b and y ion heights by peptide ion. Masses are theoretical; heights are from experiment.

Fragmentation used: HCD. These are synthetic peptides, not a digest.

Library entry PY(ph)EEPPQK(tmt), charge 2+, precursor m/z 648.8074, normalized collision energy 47
• 341.090; 999 = b2
• 601.387; 579 = y3
• 376.276; 519 = y1
• 470.132; 350 = b3
• 698.440; 340 = y4
• 504.334; 220 = y2
• 599.175; 50 = b4

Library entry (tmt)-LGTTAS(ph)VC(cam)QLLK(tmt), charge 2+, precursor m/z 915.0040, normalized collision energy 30
• 376.276; 999 = y1
• 343.254; 350 = b1
• 489.360; 310 = y2
• 890.533; 290 = y5
• 989.602; 290 = y6
• 673.408; 270 = b5
• 501.323; 170 = b3
• 400.276; 160 = b2
• 602.444; 120 = y3
• 730.502; 90 = y4
• 1453.732; 80 = b11
• 1340.648; 70 = b10
• 1156.600; 60 = y7
• 1227.564; 60 = b9
• 1486.754; 60 = y11
• 1328.685; 50 = y9

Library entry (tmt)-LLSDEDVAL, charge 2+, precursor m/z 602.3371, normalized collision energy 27
• 902.467; 999 = b6
• 1001.535; 420 = b7
• 203.139; 350 = y2
• 132.102; 110 = y1
• 1072.572; 80 = b8
• 658.397; 70 = b4
• 787.440; 60 = b5
• 456.338; 50 = b2
• 543.370; 50 = b3
• 343.254; 20 = b1
• 302.207; 10 = y3

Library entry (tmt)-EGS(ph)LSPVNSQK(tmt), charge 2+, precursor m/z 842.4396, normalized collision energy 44
• 359.213; 999 = b1
• 376.276; 889 = y1
• 416.234; 609 = b2
• 901.530; 460 = y6
• 591.366; 450 = y3
• 705.409; 420 = y4
• 504.334; 330 = y2
• 804.478; 110 = y5
• 988.562; 110 = y7

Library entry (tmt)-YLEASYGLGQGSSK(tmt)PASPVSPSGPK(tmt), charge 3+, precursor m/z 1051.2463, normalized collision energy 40
• 393.234; 999 = b1
• 714.435; 999 = y5
• 635.360; 929 = b3
• 473.328; 609 = y2
• 530.350; 539 = y3
• 506.318; 519 = b2
• 706.397; 509 = b4
• 801.467; 490 = y6
• 793.429; 460 = b5
• 1013.514; 360 = b7
• 997.588; 280 = y8
• 376.276; 240 = y1
• 617.382; 230 = y4
• 1252.710; 170 = y11
• 956.493; 160 = b6
• 1126.598; 160 = b8
• 1084.620; 120 = y9
• 1098.623; 90 = y19²⁺
• 1183.620; 80 = b9
• 950.514; 70 = b14²⁺
• 1311.678; 60 = b10
• 900.535; 50 = y7
• 1542.764; 40 = b13
• 1155.657; 30 = y10
• 1368.700; 30 = b11
• 1455.732; 30 = b12
• 357.721; 20 = y5²⁺
• 805.488; 20 = y12²⁺
• 1034.559; 20 = b16²⁺
• 1078.075; 20 = b17²⁺
• 921.030; 10 = y15²⁺

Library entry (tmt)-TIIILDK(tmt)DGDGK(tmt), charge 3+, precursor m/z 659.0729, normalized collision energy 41
• 433.297; 999 = y2
• 557.386; 719 = b3
• 331.218; 699 = b1
• 444.302; 679 = b2
• 539.319; 579 = y6²⁺
• 605.346; 549 = y4
• 670.470; 390 = b4
• 898.581; 310 = b6
• 720.373; 210 = y5
• 771.961; 210 = b10²⁺
• 685.937; 190 = b8²⁺
• 709.916; 170 = y9²⁺
• 653.374; 160 = y8²⁺
• 766.458; 150 = y10²⁺
• 783.554; 140 = b5
• 376.276; 110 = y1
• 823.000; 100 = y11²⁺
• 596.832; 90 = y7²⁺
• 1192.657; 80 = y7
• 1305.741; 80 = y8
• 1077.630; 70 = y6
• 548.324; 60 = y3
• 1418.826; 40 = y9
• 628.423; 30 = b7²⁺
• 800.472; 20 = b11²⁺
• 714.447; 10 = b9²⁺
• 1531.910; 10 = y10

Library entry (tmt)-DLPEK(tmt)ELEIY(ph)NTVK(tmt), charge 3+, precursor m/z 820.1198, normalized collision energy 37
• 376.276; 999 = y1
• 706.906; 989 = b8²⁺
• 345.197; 839 = b1
• 585.842; 559 = b6²⁺
• 458.281; 519 = b2
• 642.384; 400 = b7²⁺
• 763.448; 310 = b9²⁺
• 475.344; 240 = y2
• 690.435; 210 = y4
• 521.321; 200 = b5²⁺
• 933.464; 200 = y5
• 576.392; 170 = y3
• 1001.039; 170 = y12²⁺
• 1046.548; 140 = y6
• 684.377; 120 = b4
• 941.984; 120 = b11²⁺
• 992.508; 120 = b12²⁺
• 1057.581; 110 = y13²⁺
• 884.962; 90 = b10²⁺
• 952.513; 80 = y11²⁺
• 887.991; 70 = y10²⁺
• 1288.675; 70 = y8
• 1412.804; 50 = b8
• 1042.042; 40 = b13²⁺
• 555.334; 30 = b3
• 1170.677; 30 = b6
• 1175.591; 30 = y7

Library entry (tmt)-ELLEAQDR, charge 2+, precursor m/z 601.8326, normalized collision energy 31
• 175.119; 999 = y1
• 714.424; 699 = b4
• 1028.546; 579 = b7
• 489.242; 480 = y4
• 359.213; 360 = b1
• 585.381; 350 = b3
• 785.461; 270 = b5
• 844.452; 270 = y7
• 472.297; 240 = b2
• 731.368; 160 = y6
• 913.519; 130 = b6
• 618.284; 110 = y5
• 290.146; 50 = y2
• 418.204; 30 = y3

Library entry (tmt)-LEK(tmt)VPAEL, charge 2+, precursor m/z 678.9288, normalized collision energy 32
• 613.381; 999 = b7²⁺
• 464.815; 869 = b4²⁺
• 548.860; 549 = b6²⁺
• 928.623; 230 = b4
• 429.234; 200 = y4
• 343.254; 150 = b1
• 472.297; 140 = b2
• 829.555; 110 = b3
• 1014.603; 110 = y7
• 513.342; 80 = b5²⁺
• 885.561; 60 = y6
• 132.102; 30 = y1
• 528.303; 30 = y5
• 261.145; 20 = y2

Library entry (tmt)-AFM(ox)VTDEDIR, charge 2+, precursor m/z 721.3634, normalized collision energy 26
• 288.203; 999 = y2
• 1154.524; 370 = b8
• 532.273; 130 = y4
• 175.119; 80 = y1
• 910.454; 80 = b6
• 301.207; 60 = b1
• 448.276; 40 = b2
• 403.230; 30 = y3
• 694.380; 30 = b4
• 595.311; 20 = b3
• 748.347; 20 = y6
• 795.427; 20 = b5
• 1039.497; 20 = b7
• 1141.519; 20 = y9
• 1267.608; 20 = b9
• 647.299; 10 = y5
• 994.451; 10 = y8

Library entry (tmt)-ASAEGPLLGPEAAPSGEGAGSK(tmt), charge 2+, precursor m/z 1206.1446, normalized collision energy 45
• 588.319; 999 = b4
• 645.341; 979 = b5
• 388.239; 849 = b2
• 855.477; 619 = b7
• 459.276; 609 = b3
• 301.207; 579 = b1
• 1018.537; 579 = y9
• 648.388; 390 = y5
• 520.329; 380 = y3
• 742.393; 350 = b6
• 376.276; 320 = y1
• 968.561; 240 = b8
• 463.308; 200 = y2
• 834.452; 190 = y7
• 591.366; 160 = y4
• 1025.583; 140 = b9
• 921.484; 120 = y8
• 1089.574; 110 = y10
• 777.430; 80 = y6
• 1251.678; 60 = b11
• 1160.611; 50 = y11
• 835.452; 40 = y16²⁺
• 1386.706; 30 = y13
• 1443.728; 20 = y14

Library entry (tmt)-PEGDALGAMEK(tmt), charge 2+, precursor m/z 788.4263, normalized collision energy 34
• 628.314; 999 = b4
• 376.276; 689 = y1
• 948.539; 539 = y7
• 764.417; 529 = y5
• 456.266; 490 = b2
• 812.435; 350 = b6
• 699.351; 310 = b5
• 505.318; 230 = y2
• 636.359; 230 = y3
• 940.494; 220 = b8
• 869.457; 200 = b7
• 1120.587; 200 = y9
• 877.501; 180 = y6
• 707.396; 170 = y4
• 1200.577; 140 = b10
• 1071.534; 100 = b9
• 513.287; 80 = b3
• 1063.566; 50 = y8
• 1249.630; 40 = y10
• 327.223; 20 = b1

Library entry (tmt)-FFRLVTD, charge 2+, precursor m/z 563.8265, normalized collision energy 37
• 235.092; 999 = y2
• 377.239; 735 = b1
• 524.307; 735 = b2
• 446.784; 617 = b5²⁺
• 497.308; 529 = b6²⁺
• 750.414; 529 = y6
• 397.250; 353 = b4²⁺
• 793.492; 176 = b4
• 134.045; 118 = y1

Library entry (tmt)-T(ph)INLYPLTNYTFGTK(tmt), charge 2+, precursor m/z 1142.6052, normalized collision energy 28
• 1370.752; 999 = y10
• 914.459; 889 = b5
• 751.395; 350 = b4
• 411.184; 290 = b1
• 1533.815; 230 = y11
• 534.345; 190 = y3
• 638.311; 180 = b3
• 376.276; 170 = y1
• 1124.595; 160 = b7
• 681.413; 140 = y4
• 1160.615; 130 = y8
• 1760.942; 130 = y13
• 782.461; 120 = y5
• 1059.567; 110 = y7
• 524.268; 80 = b2
• 945.524; 80 = y6
• 1646.899; 70 = y12
• 1874.026; 70 = y14
• 477.323; 50 = y2
• 1273.699; 30 = y9